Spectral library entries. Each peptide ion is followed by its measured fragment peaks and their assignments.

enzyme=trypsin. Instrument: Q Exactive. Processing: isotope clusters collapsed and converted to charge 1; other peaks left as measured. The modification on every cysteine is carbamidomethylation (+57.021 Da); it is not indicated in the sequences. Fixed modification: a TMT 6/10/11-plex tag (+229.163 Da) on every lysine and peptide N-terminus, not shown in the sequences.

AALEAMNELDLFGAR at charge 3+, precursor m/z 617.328
- 120.081 : 3830 F immonium
- 136.076 : 1090
- 141.102 : 586
- 158.093 : 1153 y1-NH3
- 159.092 : 644
- 159.113 : 529
- 167.082 : 509
- 175.119 : 4417 y1
- 176.160 : 514
- 185.092 : 2620
- 186.113 : 545
- 187.071 : 615
- 187.108 : 809
- 188.160 : 509
- 201.124 : 643
- 213.087 : 5089
- 214.107 : 1092
- 229.118 : 625
- 230.170 : 5997 whole tag
- 244.093 : 622
- 248.181 : 10000
- 251.150 : 789
- 253.093 : 727
- 258.108 : 633
- 286.151 : 509 y3-NH3
- 301.207 : 960 b1
- 303.178 : 1039 y3
- 315.182 : 1114
- 327.191 : 1217
- 343.251 : 573
- 372.245 : 2066 b2
- 376.276 : 3699
- 450.246 : 1094 y4
- 485.328 : 2755 b3
- 508.252 : 556
- 551.295 : 498
- 563.330 : 2709 y5
- 586.376 : 718 a4
- 600.393 : 541
- 612.330 : 772
- 614.371 : 5300 b4
- 657.414 : 592 a5
- 678.354 : 3098 y6
- 685.408 : 5025 b5
- 750.379 : 484
- 791.442 : 1833 y7
- 808.395 : 1490
- 816.449 : 679 b6
- 862.540 : 1450
- 890.535 : 1944
- 907.464 : 1309
- 949.572 : 1292
- 959.556 : 787
- 977.567 : 2441
- 1000.518 : 586
- 1036.605 : 3372
- 1046.588 : 1773
- 1064.599 : 5013
- 1135.673 : 1101
- 1163.667 : 1240
- 1232.689 : 4274
- 1250.700 : 1194
- 1383.711 : 488 b11-NH3
- 1468.793 : 1329
Probability: 0.99

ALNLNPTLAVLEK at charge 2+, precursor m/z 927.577
- 120.081 : 2140
- 136.076 : 1545
- 159.092 : 249
- 169.097 : 236
- 169.133 : 245
- 175.119 : 1903
- 175.156 : 809
- 181.097 : 364
- 183.149 : 255
- 188.160 : 1236
- 210.258 : 1989
- 212.103 : 248 int NP
- 228.134 : 552 int LN
- 229.167 : 289
- 230.077 : 274
- 230.170 : 10000 whole tag
- 235.108 : 237
- 247.108 : 380
- 248.181 : 1784
- 273.212 : 1196 a1
- 279.098 : 249
- 301.207 : 3174 b1
- 301.244 : 469
- 312.192 : 295 int PTL
- 315.259 : 300
- 329.239 : 493
- 331.218 : 265
- 343.253 : 604
- 358.229 : 424
- 359.213 : 254
- 376.275 : 4455 y1
- 383.229 : 429 int PTLA
- 386.297 : 731 a2
- 409.220 : 341
- 414.291 : 1797 b2
- 473.328 : 238
- 492.265 : 280
- 500.339 : 573 a3
- 505.318 : 1428 y2
- 509.814 : 245
- 528.334 : 4236 b3
- 546.291 : 272
- 613.424 : 1015 a4
- 618.402 : 1747 y3
- 641.418 : 1576 b4
- 699.422 : 282
- 709.353 : 307
- 710.440 : 334
- 717.470 : 767 y4
- 727.467 : 738 a5
- 738.434 : 240 b5-NH3
- 755.461 : 3499 b5
- 788.508 : 1315 y5
- 793.419 : 409
- 901.591 : 332 y6
- 918.502 : 275
- 919.064 : 420 parent-NH3++
- 936.500 : 322
- 953.560 : 347 b7
- 1078.469 : 371
- 1099.691 : 1702 y8
- 1137.682 : 414 b9
- 1213.731 : 369 y9
- 1854.154 : 1302 parent
Probability: 0.99

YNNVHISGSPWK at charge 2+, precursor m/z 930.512
- 136.076 : 255 Y immonium
- 138.055 : 681
- 158.136 : 249
- 159.134 : 303
- 173.150 : 503
- 175.119 : 711
- 175.157 : 297
- 176.160 : 611
- 186.153 : 500
- 188.160 : 903
- 204.087 : 263
- 223.156 : 602 int HI-CO
- 229.094 : 353 int NN
- 230.171 : 10000 whole tag
- 248.181 : 1348
- 251.151 : 551 int HI
- 301.244 : 280
- 327.132 : 377
- 329.239 : 294
- 365.239 : 1078 a1
- 376.276 : 5640 y1
- 393.234 : 1980 b1
- 465.222 : 435 int NNVH
- 479.283 : 483 a2
- 502.281 : 246
- 507.278 : 2173 b2
- 524.305 : 353
- 544.276 : 245
- 562.356 : 828 y2
- 576.299 : 426
- 593.326 : 2646 a3
- 621.321 : 7139 b3
- 622.305 : 446
- 638.348 : 282
- 659.409 : 6753 y3
- 675.367 : 412
- 692.395 : 3848 a4
- 720.390 : 5518 b4
- 733.368 : 244
- 746.441 : 1242 y4
- 803.463 : 1707 y5
- 813.459 : 279
- 829.453 : 1885 a5
- 840.421 : 496 b5-NH3
- 857.449 : 6196 b5
- 872.486 : 511 y6-H2O
- 890.495 : 5366 y6
- 942.537 : 397 a6
- 970.532 : 1505 b6
- 982.510 : 320
- 1003.580 : 2284 y7
- 1057.565 : 544 b7
- 1084.495 : 384
- 1114.587 : 425 b8
- 1140.639 : 2012 y8
- 1173.624 : 286 a9
- 1183.609 : 858 b9-H2O
- 1201.619 : 329 b9
- 1239.706 : 260 y9
- 1684.871 : 497
- 1701.889 : 850
- 1703.900 : 1041
- 1841.996 : 771
- 1860.016 : 2491 parent
Probability: 0.99